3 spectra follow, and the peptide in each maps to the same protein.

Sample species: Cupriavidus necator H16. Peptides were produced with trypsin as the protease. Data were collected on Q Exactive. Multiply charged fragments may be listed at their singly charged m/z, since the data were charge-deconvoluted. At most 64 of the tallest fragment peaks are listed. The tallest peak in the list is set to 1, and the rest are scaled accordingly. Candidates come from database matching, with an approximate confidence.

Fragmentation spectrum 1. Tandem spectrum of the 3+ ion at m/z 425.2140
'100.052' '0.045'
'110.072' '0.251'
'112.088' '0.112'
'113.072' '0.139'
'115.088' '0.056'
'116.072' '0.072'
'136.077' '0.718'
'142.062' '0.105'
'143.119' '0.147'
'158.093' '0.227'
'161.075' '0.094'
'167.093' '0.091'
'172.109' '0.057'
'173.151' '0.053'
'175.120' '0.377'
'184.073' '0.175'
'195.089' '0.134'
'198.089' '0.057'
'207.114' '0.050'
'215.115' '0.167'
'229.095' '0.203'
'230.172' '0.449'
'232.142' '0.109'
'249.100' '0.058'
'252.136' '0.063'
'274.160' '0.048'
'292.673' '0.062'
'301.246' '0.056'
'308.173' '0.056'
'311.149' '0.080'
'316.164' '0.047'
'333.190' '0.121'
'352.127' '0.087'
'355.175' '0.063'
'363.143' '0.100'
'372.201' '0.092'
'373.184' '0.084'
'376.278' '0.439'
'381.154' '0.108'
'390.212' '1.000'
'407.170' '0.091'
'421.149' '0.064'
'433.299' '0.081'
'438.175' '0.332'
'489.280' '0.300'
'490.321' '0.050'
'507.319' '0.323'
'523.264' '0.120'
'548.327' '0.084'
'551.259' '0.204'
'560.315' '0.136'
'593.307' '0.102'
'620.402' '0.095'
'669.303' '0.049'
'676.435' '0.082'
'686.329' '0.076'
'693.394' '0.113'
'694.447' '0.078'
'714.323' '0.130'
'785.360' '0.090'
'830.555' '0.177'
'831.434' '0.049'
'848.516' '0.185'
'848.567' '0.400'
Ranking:
- NEHGIYAVGTGR (near certain)
Annotation:
'100.052' '0.045' ?
'110.072' '0.251' imm H
'112.088' '0.112' imm R-NH3
'113.072' '0.139' ?
'115.088' '0.056' ?
'116.072' '0.072' ?
'136.077' '0.718' imm Y
'142.062' '0.105' ?
'143.119' '0.147' ?
'158.093' '0.227' y1-NH3
'161.075' '0.094' ?
'167.093' '0.091' int HG-CO
'172.109' '0.057' ?
'173.151' '0.053' ?
'175.120' '0.377' y1
'184.073' '0.175' ?
'195.089' '0.134' int HG
'198.089' '0.057' ?
'207.114' '0.050' ?
'215.115' '0.167' y2-NH3
'229.095' '0.203' ?
'230.172' '0.449' ?
'232.142' '0.109' y2
'249.100' '0.058' ?
'252.136' '0.063' ?
'274.160' '0.048' ?
'292.673' '0.062' ?
'301.246' '0.056' ?
'308.173' '0.056' int HGI
'311.149' '0.080' ?
'316.164' '0.047' y3-NH3
'333.190' '0.121' y3
'352.127' '0.087' ?
'355.175' '0.063' ?
'363.143' '0.100' b3-H2O
'372.201' '0.092' y4-H2O
'373.184' '0.084' y4-NH3
'376.278' '0.439' ?
'381.154' '0.108' b3
'390.212' '1.000' y4
'407.170' '0.091' ?
'421.149' '0.064' b4-NH3
'433.299' '0.081' ?
'438.175' '0.332' b4
'489.280' '0.300' y5
'490.321' '0.050' ?
'507.319' '0.323' ?
'523.264' '0.120' a5
'548.327' '0.084' ?
'551.259' '0.204' b5
'560.315' '0.136' y6
'593.307' '0.102' ?
'620.402' '0.095' ?
'669.303' '0.049' ?
'676.435' '0.082' ?
'686.329' '0.076' a6
'693.394' '0.113' ?
'694.447' '0.078' ?
'714.323' '0.130' b6
'785.360' '0.090' b7
'830.555' '0.177' ?
'831.434' '0.049' ?
'848.516' '0.185' ?
'848.567' '0.400' ?

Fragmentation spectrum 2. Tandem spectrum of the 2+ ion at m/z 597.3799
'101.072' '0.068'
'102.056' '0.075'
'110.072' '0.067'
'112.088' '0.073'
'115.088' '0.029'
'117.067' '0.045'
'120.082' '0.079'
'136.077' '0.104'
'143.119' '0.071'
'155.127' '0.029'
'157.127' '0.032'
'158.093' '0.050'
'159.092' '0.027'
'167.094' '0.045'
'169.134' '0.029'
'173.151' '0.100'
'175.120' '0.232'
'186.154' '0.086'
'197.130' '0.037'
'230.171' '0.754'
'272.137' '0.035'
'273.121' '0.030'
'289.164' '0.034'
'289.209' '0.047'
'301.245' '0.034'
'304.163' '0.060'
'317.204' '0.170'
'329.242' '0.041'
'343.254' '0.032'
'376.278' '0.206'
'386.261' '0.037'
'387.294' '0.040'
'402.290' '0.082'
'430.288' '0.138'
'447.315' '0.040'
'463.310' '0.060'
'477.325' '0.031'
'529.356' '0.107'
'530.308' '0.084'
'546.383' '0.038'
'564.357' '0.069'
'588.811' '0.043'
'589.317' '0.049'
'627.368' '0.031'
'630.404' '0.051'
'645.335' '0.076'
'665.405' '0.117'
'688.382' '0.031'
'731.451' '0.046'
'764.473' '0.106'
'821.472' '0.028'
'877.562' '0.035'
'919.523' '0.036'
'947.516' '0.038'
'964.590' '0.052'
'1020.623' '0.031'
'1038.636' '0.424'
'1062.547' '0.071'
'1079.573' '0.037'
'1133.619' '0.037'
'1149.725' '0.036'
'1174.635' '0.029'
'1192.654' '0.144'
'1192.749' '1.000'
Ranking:
- (+229.16)-SIVTTSK(+229.16) (near certain)
Annotation:
'101.072' '0.068' ?
'102.056' '0.075' ?
'110.072' '0.067' ?
'112.088' '0.073' ?
'115.088' '0.029' ?
'117.067' '0.045' ?
'120.082' '0.079' ?
'136.077' '0.104' ?
'143.119' '0.071' ?
'155.127' '0.029' ?
'157.127' '0.032' ?
'158.093' '0.050' ?
'159.092' '0.027' ?
'167.094' '0.045' ?
'169.134' '0.029' ?
'173.151' '0.100' ?
'175.120' '0.232' ?
'186.154' '0.086' ?
'197.130' '0.037' ?
'230.171' '0.754' tag ion
'272.137' '0.035' ?
'273.121' '0.030' ?
'289.164' '0.034' ?
'289.209' '0.047' a1
'301.245' '0.034' ?
'304.163' '0.060' ?
'317.204' '0.170' b1
'329.242' '0.041' ?
'343.254' '0.032' ?
'376.278' '0.206' y1
'386.261' '0.037' ?
'387.294' '0.040' ?
'402.290' '0.082' a2
'430.288' '0.138' b2
'447.315' '0.040' ?
'463.310' '0.060' y2
'477.325' '0.031' ?
'529.356' '0.107' b3
'530.308' '0.084' ?
'546.383' '0.038' ?
'564.357' '0.069' y3
'588.811' '0.043' ?
'589.317' '0.049' ?
'627.368' '0.031' ?
'630.404' '0.051' b4
'645.335' '0.076' ?
'665.405' '0.117' y4
'688.382' '0.031' ?
'731.451' '0.046' b5
'764.473' '0.106' y5
'821.472' '0.028' ?
'877.562' '0.035' y6
'919.523' '0.036' ?
'947.516' '0.038' ?
'964.590' '0.052' ?
'1020.623' '0.031' ?
'1038.636' '0.424' ?
'1062.547' '0.071' ?
'1079.573' '0.037' ?
'1133.619' '0.037' ?
'1149.725' '0.036' ?
'1174.635' '0.029' ?
'1192.654' '0.144' ?
'1192.749' '1.000' ?

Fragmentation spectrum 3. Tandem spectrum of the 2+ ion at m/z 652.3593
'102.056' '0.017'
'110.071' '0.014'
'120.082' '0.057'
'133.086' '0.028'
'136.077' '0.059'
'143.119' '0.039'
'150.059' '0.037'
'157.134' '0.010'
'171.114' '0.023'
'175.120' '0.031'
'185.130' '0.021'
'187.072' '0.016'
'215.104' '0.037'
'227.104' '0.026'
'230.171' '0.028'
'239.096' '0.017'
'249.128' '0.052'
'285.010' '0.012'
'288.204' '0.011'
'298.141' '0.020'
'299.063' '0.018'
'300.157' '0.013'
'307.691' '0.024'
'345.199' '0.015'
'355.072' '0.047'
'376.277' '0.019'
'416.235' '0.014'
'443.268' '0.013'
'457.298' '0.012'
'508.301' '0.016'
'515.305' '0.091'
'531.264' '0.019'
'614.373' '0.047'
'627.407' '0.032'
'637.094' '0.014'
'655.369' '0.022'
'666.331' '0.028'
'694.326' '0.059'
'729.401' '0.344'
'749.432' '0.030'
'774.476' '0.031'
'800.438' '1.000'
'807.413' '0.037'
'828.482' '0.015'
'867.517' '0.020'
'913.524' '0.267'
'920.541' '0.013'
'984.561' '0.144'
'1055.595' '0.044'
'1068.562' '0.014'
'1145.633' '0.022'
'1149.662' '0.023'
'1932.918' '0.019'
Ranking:
- (+229.16)-DAVVDAIAAVM (near certain)
Annotation:
'102.056' '0.017' ?
'110.071' '0.014' ?
'120.082' '0.057' ?
'133.086' '0.028' ?
'136.077' '0.059' ?
'143.119' '0.039' int AV-CO
'150.059' '0.037' y1
'157.134' '0.010' int AI-CO
'171.114' '0.023' int AV
'175.120' '0.031' ?
'185.130' '0.021' int AI
'187.072' '0.016' int DA
'215.104' '0.037' int VD
'227.104' '0.026' ?
'230.171' '0.028' tag ion
'239.096' '0.017' ?
'249.128' '0.052' y2
'285.010' '0.012' ?
'288.204' '0.011' ?
'298.141' '0.020' ?
'299.063' '0.018' ?
'300.157' '0.013' int DAI
'307.691' '0.024' ?
'345.199' '0.015' b1
'355.072' '0.047' ?
'376.277' '0.019' ?
'416.235' '0.014' b2
'443.268' '0.013' ?
'457.298' '0.012' ?
'508.301' '0.016' ?
'515.305' '0.091' b3
'531.264' '0.019' ?
'614.373' '0.047' b4
'627.407' '0.032' ?
'637.094' '0.014' ?
'655.369' '0.022' ?
'666.331' '0.028' ?
'694.326' '0.059' ?
'729.401' '0.344' b5
'749.432' '0.030' ?
'774.476' '0.031' ?
'800.438' '1.000' b6
'807.413' '0.037' ?
'828.482' '0.015' ?
'867.517' '0.020' ?
'913.524' '0.267' b7
'920.541' '0.013' ?
'984.561' '0.144' b8
'1055.595' '0.044' b9
'1068.562' '0.014' ?
'1145.633' '0.022' ?
'1149.662' '0.023' ?
'1932.918' '0.019' ?

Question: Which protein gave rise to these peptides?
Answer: Aminotransferase (tyrB1, Q0KCH9).

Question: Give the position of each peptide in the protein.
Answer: SIVTTSK (261-267), NEHGIYAVGTGR (365-376), DAVVDAIAAVM (388-398).

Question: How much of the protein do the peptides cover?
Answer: The peptides cover 30 of the 398 residues, i.e. 8%.